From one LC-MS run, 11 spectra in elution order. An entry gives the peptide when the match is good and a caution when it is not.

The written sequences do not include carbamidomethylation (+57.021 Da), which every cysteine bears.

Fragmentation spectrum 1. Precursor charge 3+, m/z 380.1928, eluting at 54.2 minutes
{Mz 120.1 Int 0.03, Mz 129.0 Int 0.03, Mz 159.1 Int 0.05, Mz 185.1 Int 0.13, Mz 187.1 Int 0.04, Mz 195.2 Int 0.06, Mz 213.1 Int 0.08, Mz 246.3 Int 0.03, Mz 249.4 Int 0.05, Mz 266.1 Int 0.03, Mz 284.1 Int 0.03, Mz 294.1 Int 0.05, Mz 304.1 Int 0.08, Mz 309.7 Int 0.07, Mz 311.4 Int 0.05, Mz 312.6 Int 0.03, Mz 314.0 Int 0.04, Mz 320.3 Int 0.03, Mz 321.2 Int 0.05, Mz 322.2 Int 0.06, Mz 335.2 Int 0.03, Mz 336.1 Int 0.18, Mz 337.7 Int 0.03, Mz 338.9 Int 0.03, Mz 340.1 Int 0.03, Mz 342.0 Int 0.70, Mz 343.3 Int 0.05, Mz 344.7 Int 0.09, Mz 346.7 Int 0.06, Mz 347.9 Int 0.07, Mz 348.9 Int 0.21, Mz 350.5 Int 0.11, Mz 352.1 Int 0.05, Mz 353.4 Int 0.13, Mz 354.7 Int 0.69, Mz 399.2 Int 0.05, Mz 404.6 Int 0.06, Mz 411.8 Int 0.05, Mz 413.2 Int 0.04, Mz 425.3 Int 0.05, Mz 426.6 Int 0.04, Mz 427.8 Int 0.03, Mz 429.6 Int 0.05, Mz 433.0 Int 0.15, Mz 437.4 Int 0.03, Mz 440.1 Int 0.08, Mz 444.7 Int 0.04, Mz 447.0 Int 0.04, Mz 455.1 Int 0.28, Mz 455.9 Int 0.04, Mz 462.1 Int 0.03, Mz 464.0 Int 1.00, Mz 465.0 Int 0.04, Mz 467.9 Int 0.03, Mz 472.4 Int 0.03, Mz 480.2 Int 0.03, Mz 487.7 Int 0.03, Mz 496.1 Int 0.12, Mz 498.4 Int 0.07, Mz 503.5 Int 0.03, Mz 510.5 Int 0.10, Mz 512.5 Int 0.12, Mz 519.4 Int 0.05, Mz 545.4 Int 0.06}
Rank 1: DPWNKLQHT
ID confidence: firm, 99%
Peak labels:
120.1: y1+ +T
498.4: y4+ +LQH
464.0: y7++ +WNK
512.5: y8++ +P
342.0: y8+++
213.1: b2+ +DP
399.2: b3+ +W
510.5: b8++
433.0: b7-H2O++
185.1: a2+
159.1: W immonium

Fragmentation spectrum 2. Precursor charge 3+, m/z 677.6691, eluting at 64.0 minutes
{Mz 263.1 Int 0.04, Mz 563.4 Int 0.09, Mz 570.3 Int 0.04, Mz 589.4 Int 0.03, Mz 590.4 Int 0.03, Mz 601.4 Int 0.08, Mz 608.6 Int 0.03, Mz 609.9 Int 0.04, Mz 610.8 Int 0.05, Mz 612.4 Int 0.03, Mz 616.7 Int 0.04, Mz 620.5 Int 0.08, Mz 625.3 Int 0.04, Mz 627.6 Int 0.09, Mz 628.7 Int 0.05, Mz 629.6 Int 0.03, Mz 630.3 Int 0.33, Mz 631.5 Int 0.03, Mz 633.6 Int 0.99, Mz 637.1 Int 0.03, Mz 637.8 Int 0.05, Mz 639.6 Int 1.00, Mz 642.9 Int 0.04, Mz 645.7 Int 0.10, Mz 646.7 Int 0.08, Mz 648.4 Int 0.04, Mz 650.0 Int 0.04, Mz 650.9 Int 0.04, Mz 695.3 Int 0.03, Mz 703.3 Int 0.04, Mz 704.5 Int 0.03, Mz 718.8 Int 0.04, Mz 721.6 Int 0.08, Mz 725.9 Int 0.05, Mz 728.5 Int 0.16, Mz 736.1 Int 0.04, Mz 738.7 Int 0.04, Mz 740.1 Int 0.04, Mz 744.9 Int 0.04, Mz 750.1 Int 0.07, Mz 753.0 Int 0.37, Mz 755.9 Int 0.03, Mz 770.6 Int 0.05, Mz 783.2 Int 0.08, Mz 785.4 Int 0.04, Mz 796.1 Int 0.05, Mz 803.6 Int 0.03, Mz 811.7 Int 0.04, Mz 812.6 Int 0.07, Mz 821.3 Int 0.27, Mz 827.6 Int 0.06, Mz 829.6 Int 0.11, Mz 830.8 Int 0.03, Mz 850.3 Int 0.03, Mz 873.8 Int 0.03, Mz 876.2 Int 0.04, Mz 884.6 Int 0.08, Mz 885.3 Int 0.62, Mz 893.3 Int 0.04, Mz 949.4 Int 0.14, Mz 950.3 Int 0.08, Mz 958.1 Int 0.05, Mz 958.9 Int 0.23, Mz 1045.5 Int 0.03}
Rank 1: DFTRGNGTGGKSIYGEKFP
ID confidence: good, 90%
Peak labels:
563.4: y10++
639.6: y18+++ or b18+++
821.3: b16++ or a8+
885.3: y17++ or b17++
949.4: b18-H2O++ or y18-H2O++
958.9: y18++ or b18++

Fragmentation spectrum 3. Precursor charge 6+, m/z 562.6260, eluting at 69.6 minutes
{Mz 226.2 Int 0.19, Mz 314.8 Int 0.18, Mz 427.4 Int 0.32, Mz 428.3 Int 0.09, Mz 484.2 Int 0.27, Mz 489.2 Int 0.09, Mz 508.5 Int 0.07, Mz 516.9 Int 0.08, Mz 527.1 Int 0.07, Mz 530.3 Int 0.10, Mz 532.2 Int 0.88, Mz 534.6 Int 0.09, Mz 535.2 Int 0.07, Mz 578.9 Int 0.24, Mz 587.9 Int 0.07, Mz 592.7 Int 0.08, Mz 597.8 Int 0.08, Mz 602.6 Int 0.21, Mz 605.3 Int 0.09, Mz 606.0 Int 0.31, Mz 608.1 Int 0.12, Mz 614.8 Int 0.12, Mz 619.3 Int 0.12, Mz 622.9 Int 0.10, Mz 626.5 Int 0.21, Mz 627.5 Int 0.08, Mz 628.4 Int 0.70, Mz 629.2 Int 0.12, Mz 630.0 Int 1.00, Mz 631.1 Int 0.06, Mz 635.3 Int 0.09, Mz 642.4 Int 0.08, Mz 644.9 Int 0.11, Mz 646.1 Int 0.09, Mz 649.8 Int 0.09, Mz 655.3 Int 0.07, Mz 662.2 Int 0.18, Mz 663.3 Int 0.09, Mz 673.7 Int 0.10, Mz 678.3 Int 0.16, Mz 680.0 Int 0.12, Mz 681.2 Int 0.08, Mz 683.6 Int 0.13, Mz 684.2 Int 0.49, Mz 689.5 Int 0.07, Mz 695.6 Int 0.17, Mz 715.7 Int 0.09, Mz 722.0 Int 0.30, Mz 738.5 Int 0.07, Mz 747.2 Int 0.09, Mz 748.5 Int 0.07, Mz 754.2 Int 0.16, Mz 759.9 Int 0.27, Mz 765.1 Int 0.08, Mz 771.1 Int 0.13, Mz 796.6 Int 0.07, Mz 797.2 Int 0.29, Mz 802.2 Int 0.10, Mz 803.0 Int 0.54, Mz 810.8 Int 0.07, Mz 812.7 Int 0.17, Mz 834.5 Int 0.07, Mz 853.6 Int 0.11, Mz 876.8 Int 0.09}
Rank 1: DIDRYRKDPEGFMKPAELNEIPKPAGKAGQ
ID confidence: good, 90%
Peak labels:
628.4: y7+
314.8: y7++
853.6: y9+ +PK
427.4: y9++
508.5: y15+++
810.8: y16++ +P
532.2: b8++
644.9: b10++ +PE
629.2: y7+ isotope

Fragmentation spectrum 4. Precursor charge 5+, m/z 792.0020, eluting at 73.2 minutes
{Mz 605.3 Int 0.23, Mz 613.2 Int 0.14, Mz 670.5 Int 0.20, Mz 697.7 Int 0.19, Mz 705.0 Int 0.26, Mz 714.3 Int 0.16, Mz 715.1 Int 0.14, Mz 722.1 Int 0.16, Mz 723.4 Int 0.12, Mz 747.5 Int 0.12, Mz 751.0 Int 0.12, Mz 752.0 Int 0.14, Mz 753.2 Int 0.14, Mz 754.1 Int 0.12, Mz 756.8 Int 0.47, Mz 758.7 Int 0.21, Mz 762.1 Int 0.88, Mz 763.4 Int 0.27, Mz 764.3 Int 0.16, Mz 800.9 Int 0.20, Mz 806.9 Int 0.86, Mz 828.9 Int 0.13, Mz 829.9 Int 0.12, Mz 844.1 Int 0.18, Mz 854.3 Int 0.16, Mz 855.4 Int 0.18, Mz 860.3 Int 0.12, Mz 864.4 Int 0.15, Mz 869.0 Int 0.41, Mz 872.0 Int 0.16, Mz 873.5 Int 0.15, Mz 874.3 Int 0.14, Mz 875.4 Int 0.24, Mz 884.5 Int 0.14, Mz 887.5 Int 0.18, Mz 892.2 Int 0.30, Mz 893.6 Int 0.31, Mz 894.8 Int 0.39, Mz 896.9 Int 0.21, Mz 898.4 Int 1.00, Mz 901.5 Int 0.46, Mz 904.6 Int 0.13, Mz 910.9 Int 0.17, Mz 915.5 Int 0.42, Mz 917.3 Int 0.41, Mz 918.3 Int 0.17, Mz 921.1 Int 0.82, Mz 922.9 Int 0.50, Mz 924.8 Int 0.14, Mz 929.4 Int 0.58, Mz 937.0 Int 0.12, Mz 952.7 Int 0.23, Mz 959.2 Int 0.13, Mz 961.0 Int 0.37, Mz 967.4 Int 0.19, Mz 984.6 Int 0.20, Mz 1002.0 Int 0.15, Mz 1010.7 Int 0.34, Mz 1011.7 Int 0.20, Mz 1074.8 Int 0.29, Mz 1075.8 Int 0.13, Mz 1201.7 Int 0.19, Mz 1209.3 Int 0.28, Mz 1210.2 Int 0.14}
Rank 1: DKLEAKLAHAMMSIPATKSFEIGSGREGCKVAGSKHN
ID confidence: good, 90%
Peak labels:
613.2: y6+
893.6: y17++
1010.7: y19++ +SF
1074.8: y20++ +K
1209.3: y23++ +PAT
670.5: b12++
967.4: y18++ or b27+++

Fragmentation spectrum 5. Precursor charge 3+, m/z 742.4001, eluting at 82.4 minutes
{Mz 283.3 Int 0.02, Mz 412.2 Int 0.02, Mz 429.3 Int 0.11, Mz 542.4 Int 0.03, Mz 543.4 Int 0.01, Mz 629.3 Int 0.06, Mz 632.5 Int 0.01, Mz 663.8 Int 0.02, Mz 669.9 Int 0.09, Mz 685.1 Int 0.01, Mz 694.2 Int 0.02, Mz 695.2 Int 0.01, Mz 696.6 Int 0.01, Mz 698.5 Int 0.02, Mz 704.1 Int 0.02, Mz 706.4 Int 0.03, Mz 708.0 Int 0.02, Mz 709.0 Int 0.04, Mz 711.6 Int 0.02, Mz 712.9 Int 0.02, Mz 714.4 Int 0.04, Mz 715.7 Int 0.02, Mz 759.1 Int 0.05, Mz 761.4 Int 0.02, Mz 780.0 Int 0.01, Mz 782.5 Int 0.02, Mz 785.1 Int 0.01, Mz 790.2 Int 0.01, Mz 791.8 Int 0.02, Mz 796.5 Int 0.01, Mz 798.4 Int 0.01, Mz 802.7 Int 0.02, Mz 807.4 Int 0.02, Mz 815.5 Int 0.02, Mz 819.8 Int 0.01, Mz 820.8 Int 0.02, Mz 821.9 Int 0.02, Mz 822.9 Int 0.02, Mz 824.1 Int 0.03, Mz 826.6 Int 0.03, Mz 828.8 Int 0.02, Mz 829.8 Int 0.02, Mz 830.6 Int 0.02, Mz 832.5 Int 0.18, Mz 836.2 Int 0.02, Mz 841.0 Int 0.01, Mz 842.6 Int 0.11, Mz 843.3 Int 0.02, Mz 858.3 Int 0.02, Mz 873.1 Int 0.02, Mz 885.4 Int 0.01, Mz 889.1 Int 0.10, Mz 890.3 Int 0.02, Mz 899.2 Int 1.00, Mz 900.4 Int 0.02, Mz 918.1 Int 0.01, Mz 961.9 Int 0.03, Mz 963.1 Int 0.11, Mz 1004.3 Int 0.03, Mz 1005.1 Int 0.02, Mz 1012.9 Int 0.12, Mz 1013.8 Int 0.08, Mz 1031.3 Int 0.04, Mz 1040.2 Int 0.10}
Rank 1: DAVMIQQSRIASRNLLPNAQ
ID confidence: good, 90%
Peak labels:
429.3: y4+
1012.9: y9+
842.6: b15++
899.2: b16++ +L
1040.2: b19++ +PNA
1031.3: b19-H2O++
1013.8: y9+ isotope

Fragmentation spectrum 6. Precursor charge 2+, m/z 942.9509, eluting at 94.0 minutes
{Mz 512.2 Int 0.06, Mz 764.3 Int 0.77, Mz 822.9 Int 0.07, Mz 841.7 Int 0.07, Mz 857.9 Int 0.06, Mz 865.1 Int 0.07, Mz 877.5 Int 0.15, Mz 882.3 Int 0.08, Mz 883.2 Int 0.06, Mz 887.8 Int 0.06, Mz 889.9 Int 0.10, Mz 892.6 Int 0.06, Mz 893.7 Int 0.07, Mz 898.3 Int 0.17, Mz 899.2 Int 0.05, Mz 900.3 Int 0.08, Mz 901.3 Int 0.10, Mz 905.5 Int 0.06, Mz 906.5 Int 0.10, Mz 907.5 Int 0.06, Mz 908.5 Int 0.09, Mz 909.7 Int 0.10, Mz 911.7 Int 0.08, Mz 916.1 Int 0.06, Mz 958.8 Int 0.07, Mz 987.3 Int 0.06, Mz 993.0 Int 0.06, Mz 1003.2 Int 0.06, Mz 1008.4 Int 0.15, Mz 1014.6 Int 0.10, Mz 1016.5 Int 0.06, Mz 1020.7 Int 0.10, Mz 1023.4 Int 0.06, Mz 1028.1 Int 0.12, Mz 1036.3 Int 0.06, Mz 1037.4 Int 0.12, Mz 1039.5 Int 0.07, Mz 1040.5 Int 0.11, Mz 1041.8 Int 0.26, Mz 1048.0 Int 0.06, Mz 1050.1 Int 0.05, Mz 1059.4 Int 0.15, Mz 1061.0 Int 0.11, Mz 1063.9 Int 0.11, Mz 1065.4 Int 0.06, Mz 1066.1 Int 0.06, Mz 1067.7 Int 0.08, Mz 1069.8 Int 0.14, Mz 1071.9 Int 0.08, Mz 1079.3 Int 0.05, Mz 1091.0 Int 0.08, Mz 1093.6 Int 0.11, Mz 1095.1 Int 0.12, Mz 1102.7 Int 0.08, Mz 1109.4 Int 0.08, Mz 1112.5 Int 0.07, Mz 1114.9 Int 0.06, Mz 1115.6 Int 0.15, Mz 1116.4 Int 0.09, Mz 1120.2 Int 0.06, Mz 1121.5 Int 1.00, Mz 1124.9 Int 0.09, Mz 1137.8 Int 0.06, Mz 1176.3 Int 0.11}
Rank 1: DIHPTESEVIPGEVEYA
ID confidence: good, 90%
Peak labels:
764.3: y7+
877.5: y8+ +I
1008.4: b9+
1121.5: b10+ +I

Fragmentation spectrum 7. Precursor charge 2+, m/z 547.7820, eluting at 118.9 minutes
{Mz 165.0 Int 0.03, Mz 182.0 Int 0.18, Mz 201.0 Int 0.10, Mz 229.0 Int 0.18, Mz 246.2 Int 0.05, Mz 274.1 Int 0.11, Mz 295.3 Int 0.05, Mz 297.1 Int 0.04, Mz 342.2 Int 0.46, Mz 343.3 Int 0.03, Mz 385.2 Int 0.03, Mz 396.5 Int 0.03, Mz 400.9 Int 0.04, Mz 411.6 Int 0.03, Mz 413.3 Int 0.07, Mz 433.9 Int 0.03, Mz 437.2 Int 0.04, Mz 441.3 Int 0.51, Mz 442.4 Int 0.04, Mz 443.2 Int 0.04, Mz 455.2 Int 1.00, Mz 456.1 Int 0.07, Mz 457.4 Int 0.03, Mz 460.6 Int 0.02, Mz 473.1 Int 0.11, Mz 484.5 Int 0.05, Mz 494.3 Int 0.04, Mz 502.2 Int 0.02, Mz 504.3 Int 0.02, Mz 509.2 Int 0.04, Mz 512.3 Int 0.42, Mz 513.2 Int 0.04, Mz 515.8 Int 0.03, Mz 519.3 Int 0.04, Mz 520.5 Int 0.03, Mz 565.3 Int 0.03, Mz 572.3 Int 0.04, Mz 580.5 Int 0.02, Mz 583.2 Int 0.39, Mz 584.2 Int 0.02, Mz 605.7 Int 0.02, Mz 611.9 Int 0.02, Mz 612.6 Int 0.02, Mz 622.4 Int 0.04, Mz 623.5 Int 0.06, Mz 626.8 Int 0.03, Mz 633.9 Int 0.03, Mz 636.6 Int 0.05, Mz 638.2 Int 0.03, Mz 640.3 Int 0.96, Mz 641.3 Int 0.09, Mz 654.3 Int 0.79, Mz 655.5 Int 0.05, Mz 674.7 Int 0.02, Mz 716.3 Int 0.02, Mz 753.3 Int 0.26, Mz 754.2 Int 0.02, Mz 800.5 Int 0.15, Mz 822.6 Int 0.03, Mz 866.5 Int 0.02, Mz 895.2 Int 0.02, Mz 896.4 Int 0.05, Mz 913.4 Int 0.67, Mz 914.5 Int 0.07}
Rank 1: DLLVAQCLY
ID confidence: firm, 99%
Peak labels:
182.0: y1+ +Y
455.2: y3+ +CL
583.2: y4+ +Q
654.3: y5+ +A
753.3: y6+ +V
866.5: y7+ +L
229.0: b2+ +DL
342.2: b3+ +L
441.3: b4+ +V
512.3: b5+ +A
640.3: b6+ +Q
800.5: b7+ +C
913.4: b8+ +L
437.2: y3-H2O+
565.3: y4-H2O+
494.3: b5-H2O+
622.4: b6-H2O+
896.4: b8-NH3+
201.0: a2+
442.4: b4+ isotope
456.1: y3+ isotope
513.2: b5+ isotope
584.2: y4+ isotope
641.3: b6+ isotope
754.2: y6+ isotope
914.5: b8+ isotope

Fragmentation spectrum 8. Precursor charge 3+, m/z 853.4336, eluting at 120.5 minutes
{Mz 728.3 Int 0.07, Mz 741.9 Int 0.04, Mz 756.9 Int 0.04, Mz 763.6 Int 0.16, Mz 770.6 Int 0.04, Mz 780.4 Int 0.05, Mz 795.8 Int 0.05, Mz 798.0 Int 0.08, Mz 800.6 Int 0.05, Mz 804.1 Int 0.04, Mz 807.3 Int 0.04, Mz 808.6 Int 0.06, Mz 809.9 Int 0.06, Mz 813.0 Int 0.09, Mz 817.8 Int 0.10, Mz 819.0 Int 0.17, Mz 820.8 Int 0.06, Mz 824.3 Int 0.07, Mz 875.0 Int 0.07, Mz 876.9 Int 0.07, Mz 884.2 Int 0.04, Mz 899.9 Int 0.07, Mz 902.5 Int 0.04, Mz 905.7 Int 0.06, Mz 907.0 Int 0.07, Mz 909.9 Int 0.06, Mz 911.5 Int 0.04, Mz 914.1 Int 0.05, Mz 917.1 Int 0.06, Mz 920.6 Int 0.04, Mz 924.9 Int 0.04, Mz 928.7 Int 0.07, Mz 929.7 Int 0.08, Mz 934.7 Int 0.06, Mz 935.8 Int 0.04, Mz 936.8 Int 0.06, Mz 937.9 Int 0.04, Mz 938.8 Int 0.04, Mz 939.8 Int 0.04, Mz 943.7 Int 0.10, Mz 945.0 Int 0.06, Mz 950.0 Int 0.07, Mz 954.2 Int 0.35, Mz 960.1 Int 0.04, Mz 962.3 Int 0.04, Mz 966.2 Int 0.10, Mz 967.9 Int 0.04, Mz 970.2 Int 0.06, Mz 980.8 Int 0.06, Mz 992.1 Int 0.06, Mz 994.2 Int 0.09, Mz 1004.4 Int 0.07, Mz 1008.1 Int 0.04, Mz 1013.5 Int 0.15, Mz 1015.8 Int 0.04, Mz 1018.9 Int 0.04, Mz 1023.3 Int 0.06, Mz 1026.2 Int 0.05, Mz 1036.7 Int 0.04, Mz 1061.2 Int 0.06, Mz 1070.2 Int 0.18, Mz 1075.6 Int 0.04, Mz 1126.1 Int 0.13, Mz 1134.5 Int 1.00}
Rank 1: DILTKLGYKNIGNYTGSWLEWS
ID confidence: good, 90%
Peak labels:
807.3: y6+
1013.5: b18++
1134.5: b20++ +LE

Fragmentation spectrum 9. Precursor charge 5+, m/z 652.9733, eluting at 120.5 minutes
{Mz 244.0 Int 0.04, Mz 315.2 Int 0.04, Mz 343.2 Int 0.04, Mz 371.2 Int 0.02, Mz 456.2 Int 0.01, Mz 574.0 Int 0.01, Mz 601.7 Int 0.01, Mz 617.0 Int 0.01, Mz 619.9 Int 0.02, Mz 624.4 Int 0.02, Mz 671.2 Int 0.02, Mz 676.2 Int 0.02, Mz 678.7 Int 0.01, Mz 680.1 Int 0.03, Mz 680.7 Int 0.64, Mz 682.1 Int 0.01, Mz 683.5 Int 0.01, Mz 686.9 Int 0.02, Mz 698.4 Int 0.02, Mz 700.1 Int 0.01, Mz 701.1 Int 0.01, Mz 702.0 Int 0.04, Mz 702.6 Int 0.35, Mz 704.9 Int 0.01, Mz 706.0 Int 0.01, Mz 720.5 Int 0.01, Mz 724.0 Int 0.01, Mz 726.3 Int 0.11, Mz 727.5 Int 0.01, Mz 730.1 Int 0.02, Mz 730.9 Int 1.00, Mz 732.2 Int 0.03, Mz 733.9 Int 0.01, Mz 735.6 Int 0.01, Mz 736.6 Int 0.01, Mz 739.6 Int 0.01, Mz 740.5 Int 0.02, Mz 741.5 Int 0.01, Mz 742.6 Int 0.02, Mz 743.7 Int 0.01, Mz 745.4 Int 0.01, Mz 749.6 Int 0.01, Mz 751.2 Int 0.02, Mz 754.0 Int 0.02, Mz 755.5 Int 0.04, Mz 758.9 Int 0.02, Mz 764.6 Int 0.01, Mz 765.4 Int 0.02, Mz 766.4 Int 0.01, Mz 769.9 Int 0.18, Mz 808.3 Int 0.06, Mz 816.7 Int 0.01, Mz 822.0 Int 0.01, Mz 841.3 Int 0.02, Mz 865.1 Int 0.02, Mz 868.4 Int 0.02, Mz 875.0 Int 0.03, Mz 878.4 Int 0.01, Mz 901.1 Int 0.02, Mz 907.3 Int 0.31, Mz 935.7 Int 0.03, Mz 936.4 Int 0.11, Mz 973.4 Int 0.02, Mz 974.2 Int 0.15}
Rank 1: DAGVLSPTVVEYVEKSLELKTYVPALKLAK
ID confidence: good, 90%
Peak labels:
740.5: y7+
907.3: y24+++
244.0: b3+ +DAG
343.2: b4+ +V
730.9: b14++
315.2: a4+
726.3: y19-NH3+++ or y19-H2O+++

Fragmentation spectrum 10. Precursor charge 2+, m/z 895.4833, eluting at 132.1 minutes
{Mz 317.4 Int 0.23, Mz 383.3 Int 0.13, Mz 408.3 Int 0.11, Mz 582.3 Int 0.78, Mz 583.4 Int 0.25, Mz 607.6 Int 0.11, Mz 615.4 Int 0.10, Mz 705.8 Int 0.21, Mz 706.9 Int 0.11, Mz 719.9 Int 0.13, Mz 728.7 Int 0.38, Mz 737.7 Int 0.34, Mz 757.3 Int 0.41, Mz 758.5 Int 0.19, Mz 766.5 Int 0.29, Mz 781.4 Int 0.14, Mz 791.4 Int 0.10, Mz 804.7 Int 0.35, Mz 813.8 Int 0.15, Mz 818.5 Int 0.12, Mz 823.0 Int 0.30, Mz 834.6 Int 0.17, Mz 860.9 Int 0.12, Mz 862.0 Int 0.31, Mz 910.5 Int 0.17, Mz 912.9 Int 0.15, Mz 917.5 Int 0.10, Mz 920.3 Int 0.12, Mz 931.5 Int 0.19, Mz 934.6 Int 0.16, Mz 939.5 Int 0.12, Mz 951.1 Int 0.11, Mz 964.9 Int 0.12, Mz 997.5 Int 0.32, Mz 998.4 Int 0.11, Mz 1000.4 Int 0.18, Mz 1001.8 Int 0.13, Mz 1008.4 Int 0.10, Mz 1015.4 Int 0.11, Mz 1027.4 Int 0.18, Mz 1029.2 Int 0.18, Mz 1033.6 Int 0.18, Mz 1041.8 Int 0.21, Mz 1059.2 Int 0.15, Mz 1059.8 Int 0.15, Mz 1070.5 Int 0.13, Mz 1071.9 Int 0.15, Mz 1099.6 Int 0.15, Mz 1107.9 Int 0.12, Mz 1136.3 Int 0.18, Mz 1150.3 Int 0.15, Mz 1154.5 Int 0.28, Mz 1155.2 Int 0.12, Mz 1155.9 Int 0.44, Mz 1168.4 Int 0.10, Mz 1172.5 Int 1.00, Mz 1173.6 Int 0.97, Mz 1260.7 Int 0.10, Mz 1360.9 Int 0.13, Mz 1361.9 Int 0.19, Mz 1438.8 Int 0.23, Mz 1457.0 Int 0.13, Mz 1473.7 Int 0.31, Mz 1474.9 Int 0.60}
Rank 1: (+42.01)-ATSVDQISKSLSTLGLQ
ID confidence: fair, 80%
Peak labels:
818.5: y8+
1033.6: y10+ +SK
757.3: b7+
1172.5: b11+
1473.7: b14+ +STL
758.5: b7+ isotope

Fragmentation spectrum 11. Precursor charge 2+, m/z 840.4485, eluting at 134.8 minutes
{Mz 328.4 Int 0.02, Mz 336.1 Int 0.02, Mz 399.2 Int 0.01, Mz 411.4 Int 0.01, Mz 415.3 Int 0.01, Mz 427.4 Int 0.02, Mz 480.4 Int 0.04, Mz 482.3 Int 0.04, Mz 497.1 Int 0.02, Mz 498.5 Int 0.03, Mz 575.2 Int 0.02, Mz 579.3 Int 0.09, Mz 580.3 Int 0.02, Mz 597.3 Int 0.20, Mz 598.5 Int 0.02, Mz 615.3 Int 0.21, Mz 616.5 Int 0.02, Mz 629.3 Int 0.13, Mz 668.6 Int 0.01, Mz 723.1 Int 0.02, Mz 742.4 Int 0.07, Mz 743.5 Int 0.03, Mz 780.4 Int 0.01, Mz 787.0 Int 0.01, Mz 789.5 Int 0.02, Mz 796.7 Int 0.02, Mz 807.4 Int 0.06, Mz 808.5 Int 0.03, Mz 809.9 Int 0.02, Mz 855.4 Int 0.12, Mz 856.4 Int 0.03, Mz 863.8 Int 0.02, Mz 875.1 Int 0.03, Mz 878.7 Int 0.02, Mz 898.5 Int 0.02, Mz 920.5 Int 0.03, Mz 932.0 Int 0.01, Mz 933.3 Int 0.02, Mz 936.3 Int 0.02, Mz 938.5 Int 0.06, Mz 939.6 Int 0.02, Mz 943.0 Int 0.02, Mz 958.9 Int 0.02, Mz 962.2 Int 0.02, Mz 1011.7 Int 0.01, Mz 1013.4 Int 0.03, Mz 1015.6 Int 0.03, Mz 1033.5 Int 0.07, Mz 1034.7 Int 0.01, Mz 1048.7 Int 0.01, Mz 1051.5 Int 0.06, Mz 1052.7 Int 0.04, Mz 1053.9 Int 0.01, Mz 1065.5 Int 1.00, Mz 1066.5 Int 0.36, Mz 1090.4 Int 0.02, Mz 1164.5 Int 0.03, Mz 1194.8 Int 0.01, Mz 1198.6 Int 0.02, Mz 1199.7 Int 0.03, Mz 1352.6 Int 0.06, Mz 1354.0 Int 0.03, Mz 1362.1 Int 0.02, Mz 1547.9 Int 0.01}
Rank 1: DLVSTVPILLFYGEN
ID confidence: firm, 99%
Peak labels:
482.3: y4+
629.3: y5+ +F
742.4: y6+ +L
855.4: y7+ +L
1065.5: y9+ +PI
1164.5: y10+ +V
1352.6: y12+ +ST
615.3: b6+
938.5: b9+ +PIL
1051.5: b10+ +L
1198.6: b11+ +F
597.3: b6-H2O+
807.4: b8-H2O+
920.5: b9-H2O+
1033.5: b10-H2O+
616.5: b6+ isotope
743.5: y6+ isotope
808.5: b8-H2O+ isotope
856.4: y7+ isotope
939.6: b9+ isotope
1034.7: b10-H2O+ isotope
1052.7: b10+ isotope
1066.5: y9+ isotope

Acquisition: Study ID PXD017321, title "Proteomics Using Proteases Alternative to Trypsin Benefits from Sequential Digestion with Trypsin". Derived from Schizosaccharomyces pombe OY26. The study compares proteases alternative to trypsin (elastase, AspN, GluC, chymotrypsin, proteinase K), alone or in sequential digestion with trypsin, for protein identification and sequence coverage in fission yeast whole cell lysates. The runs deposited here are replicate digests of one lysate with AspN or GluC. Sample details: strain: oy26; material: whole cell lysate; extract: in-gel digest with AspN. Protein cleavage by Asp-N. The mass spectrometer used was LTQ Orbitrap Elite, with CID as the fragmentation method. The fragment scans are low resolution (about ±0.5 m/z).